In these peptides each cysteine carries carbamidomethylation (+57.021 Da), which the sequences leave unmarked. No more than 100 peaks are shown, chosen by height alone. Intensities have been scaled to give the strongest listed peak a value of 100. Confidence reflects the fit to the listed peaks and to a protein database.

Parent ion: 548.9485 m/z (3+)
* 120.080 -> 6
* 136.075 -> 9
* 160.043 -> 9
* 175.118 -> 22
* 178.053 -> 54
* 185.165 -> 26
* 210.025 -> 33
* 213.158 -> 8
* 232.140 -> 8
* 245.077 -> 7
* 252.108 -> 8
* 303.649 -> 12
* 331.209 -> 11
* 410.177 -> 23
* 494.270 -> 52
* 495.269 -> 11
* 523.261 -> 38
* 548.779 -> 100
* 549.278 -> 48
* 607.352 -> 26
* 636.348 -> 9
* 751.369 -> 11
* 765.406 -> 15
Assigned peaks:
m/z 175.118: y_1
m/z 232.140: y_2
m/z 331.209: y_3
m/z 494.270: y_4
m/z 607.352: y_5
m/z 252.108: b_2
m/z 410.177: b_4
m/z 523.261: b_5
m/z 636.348: b_6
m/z 751.369: b_7
m/z 495.269: a_5
m/z 245.077: int. DE
m/z 136.075: imm. Y
Ranking:
  HNSALLDEGTLYVGR - confident, 99%
PTMs: none
Molecular formula: C71H113N21O24
Precursor mass error: -1.9 ppm
Explained intensity: 43%
Precursor neutral mass: 1643.824 Da

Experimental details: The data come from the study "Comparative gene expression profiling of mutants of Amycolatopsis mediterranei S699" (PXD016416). Origin (species): Amycolatopsis mediterranei S699. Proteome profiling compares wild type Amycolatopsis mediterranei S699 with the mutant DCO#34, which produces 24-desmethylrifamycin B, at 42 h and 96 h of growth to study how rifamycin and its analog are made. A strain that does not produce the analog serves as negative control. Conditions of this sample: material: cells. Enzyme: trypsin. Data acquired on Q Exactive.